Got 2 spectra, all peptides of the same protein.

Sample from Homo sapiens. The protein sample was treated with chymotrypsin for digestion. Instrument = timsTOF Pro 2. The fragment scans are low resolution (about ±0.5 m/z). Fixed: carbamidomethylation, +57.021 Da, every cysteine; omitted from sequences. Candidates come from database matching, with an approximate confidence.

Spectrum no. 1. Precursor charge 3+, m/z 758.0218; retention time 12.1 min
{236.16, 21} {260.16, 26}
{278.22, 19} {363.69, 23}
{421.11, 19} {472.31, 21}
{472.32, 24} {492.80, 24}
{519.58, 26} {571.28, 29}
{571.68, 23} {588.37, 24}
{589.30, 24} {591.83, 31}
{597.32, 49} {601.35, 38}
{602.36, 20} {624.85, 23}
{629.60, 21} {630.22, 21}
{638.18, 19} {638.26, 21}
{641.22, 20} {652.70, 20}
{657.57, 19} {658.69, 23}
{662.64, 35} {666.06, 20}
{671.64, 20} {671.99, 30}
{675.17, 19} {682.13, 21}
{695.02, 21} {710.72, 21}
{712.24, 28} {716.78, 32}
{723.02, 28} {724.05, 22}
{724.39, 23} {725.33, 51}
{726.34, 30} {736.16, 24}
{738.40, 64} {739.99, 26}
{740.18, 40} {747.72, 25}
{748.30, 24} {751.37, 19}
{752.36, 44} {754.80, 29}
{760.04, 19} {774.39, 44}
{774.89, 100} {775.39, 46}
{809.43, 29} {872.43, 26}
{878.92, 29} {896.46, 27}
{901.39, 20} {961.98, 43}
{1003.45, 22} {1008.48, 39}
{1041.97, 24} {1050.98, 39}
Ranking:
* TASEQAHPQEPAESAHEPRLS (secure)
Interpreted peaks: b3 at 260.16, y4 at 472.32, b6-NH3 at 571.28, b6 or y11-H2O²⁺ at 588.37, y11²⁺ at 597.32, y5 at 601.35, y5 13C at 602.36, b7 at 725.33, b7 13C at 726.34, y6 at 738.40, p-H2O³⁺ at 752.36, y14²⁺ at 774.39, y7 at 809.43, y16²⁺ at 878.92, y8 at 896.46, y9-NH3 at 1008.48, y19²⁺ at 1050.98

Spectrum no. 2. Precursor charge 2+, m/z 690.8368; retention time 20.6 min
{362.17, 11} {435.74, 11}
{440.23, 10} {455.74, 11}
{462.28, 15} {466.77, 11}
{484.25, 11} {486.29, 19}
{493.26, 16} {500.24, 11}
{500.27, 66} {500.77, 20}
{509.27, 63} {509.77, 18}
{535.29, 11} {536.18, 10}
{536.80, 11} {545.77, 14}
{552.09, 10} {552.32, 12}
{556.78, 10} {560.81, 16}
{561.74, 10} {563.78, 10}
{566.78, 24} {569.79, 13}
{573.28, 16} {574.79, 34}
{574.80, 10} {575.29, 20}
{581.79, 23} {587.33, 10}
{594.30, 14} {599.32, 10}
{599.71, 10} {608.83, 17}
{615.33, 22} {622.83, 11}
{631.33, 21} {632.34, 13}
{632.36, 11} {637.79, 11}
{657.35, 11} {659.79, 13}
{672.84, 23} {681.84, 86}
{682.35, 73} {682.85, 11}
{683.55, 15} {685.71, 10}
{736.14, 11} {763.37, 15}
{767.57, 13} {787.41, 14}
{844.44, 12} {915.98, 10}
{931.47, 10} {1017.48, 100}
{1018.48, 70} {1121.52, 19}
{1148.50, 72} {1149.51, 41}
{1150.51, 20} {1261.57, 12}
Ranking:
* VRTEETATEMLT (secure)
Interpreted peaks: b4 at 486.29, y4 at 493.26, b9²⁺ at 509.27, b10²⁺ at 574.79, a5 at 587.33, y5 at 594.30, b5 at 615.33, p-H2O²⁺ at 681.84, b7 at 787.41, b9 at 1017.48, b9 13C at 1018.48, b10 at 1148.50, b10 13C at 1149.51, b11 at 1261.57

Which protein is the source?
A-kinase anchor protein 12 (AKAP12, Q02952).